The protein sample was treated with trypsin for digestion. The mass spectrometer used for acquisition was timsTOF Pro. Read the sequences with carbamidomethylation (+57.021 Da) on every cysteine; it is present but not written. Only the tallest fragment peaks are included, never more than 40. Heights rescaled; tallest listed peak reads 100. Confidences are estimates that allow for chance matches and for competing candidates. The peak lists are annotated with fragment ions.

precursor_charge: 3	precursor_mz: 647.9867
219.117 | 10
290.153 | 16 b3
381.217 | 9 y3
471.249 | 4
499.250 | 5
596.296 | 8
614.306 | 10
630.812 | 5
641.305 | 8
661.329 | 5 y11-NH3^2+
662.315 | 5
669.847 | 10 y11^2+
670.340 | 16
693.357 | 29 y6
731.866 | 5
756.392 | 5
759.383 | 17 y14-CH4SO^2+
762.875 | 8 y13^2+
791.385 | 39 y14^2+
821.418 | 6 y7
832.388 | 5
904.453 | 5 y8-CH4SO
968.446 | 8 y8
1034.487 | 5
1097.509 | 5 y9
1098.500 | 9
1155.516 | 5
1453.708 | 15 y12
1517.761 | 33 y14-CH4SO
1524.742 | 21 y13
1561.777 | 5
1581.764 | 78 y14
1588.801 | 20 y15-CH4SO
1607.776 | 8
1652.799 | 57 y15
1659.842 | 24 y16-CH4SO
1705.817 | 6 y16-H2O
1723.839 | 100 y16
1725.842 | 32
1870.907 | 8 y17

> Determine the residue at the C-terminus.
Lysine, i.e. K.

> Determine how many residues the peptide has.
The peptide is 18 residues long.

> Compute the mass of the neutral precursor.
1940.938 Da, i.e. (m/z − 1.00728) × 3.

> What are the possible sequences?
  AFAAGADIKEM[+15.9949]QPNTYAK (prob. 0.99)

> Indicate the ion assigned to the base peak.
The m/z 1723.839 peak is y16, meaning the last 16 residues (AAGADIKEMQPNTYAK), charge 1+.